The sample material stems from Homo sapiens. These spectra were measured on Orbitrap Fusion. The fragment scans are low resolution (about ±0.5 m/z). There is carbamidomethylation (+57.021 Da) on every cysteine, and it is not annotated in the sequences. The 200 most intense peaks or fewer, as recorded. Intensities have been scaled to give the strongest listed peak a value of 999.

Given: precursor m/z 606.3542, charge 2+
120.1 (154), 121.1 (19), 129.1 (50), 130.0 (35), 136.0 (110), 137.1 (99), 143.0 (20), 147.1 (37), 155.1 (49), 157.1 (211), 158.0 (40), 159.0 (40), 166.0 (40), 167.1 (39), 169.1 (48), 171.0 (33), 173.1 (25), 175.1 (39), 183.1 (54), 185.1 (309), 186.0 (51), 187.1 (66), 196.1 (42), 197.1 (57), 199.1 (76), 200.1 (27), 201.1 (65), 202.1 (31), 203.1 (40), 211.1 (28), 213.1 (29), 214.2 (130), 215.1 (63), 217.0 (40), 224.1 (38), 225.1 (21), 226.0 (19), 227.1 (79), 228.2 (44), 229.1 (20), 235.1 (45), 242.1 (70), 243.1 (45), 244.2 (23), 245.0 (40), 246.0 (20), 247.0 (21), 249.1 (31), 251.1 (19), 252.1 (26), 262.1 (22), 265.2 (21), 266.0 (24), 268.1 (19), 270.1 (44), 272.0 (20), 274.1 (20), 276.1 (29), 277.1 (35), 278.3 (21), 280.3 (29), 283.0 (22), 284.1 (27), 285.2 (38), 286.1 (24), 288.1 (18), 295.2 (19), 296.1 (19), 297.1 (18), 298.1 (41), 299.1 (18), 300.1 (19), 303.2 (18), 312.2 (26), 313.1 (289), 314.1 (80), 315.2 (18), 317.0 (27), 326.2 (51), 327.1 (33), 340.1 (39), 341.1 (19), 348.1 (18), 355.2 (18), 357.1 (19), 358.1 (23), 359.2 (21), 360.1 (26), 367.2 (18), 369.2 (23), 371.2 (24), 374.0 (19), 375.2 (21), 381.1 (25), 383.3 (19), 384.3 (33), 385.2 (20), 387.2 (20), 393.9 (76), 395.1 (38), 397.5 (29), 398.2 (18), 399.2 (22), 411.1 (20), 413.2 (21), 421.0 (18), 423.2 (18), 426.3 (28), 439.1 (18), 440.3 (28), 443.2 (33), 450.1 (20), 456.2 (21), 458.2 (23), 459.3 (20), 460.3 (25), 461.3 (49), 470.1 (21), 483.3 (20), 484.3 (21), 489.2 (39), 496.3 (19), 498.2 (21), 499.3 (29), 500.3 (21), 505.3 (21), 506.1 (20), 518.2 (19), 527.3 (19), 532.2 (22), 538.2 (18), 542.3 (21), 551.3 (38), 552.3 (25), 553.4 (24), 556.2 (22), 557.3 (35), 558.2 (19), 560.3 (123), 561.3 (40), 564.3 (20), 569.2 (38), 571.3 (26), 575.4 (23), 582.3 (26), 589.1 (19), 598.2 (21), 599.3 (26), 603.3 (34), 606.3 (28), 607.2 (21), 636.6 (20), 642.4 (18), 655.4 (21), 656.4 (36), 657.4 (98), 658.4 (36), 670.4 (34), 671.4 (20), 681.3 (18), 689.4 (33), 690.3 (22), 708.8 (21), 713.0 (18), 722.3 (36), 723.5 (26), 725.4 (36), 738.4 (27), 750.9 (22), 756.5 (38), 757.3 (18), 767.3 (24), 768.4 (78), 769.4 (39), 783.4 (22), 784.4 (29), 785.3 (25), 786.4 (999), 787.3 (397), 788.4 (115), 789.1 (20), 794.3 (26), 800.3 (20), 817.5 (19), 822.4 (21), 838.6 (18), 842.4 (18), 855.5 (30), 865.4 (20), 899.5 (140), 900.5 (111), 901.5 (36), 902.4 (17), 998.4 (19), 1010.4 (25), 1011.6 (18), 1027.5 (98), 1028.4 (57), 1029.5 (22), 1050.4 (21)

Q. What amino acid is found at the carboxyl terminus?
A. R (arginine).

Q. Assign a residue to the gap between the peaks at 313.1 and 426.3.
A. The gap comes to 113.2. The residue that fits is leucine or isoleucine (L/I), residue mass 113.1.

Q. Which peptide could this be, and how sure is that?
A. ALQIPEVYLR(+10.01) (firm, 99%)

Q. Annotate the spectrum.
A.
mz,ion
298.1,y2
461.3,y3
560.3,y4
689.4,y5
786.4,y6
899.5,y7
313.1,b3
426.3,b4
768.4,y6-H2O
157.1,a2
185.1,y1 or b2
1027.5,y8 or b9
136.0,Imm-Y
561.3,y4 iso1
787.3,y6 iso1

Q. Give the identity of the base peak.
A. m/z 786.4 = y6; the last 6 residues (PEVYLR), charge 1+.